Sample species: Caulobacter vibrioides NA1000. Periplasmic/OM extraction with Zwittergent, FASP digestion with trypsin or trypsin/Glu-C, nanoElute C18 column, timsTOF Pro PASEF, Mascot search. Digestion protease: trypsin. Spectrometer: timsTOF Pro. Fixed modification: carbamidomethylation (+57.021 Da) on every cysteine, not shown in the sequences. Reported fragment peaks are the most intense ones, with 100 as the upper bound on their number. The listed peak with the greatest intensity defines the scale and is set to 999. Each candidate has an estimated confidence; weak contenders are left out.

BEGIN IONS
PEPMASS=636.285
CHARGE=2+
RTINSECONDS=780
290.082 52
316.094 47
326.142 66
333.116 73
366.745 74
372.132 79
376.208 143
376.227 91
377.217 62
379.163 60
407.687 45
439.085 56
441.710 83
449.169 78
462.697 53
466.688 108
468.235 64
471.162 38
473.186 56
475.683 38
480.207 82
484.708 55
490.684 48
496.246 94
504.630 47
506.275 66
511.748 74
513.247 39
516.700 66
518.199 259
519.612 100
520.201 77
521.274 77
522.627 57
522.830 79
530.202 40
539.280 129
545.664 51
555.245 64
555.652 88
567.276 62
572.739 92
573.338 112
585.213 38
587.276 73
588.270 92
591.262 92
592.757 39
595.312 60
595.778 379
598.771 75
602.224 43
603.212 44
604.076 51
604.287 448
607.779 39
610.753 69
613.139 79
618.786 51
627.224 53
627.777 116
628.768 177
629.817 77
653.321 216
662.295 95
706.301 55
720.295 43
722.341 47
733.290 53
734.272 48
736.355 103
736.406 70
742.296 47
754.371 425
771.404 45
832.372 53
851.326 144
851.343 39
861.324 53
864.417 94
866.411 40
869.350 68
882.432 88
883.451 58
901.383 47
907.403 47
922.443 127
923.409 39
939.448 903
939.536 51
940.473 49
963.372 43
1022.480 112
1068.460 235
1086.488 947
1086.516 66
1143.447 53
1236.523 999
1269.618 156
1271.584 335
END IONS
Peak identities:
y(5) 539.280
y(6) +N 653.321
y(7) +T 754.371
y(8) +Q 882.432
y(9) +G 939.448
y(10) +M[Oxidation] 1086.488
y(11)++ +Q 607.779
b(3) +GQM[Oxidation] 333.116
b(5) +GQ 518.199
b(7) +TN 733.290
y(5)-H2O 521.274
y(7)-H2O 736.355
y(8)-H2O 864.417
y(10)-CH4SO 1022.480
y(10)-H2O 1068.460
y(11)-H2O++ 598.771
b(3)-NH3 316.094
b(4)-CH4SO 326.142
b(4)-H2O 372.132
b(6)-CH4SO 555.245
b(6)-NH3 602.224
precursor-CH4SO++ 604.287
precursor-NH3++ 627.777
Best match: GQM[Oxidation]GQTNYSAAK
Posterior probability: 99%
Alternative assignments: none in contention
Modifications: oxidation on M3
Formula: C51H82N16O20S
Theoretical neutral mass: 1270.5612 Da
Matched intensity: 41%
Bonds covered: 7 of 11
Protein: Acetoacetyl-CoA reductase (CCNA_00545, A0A0H3C629)
Position in protein: 140-151
Order not fixed by the main ion series: Y8-K12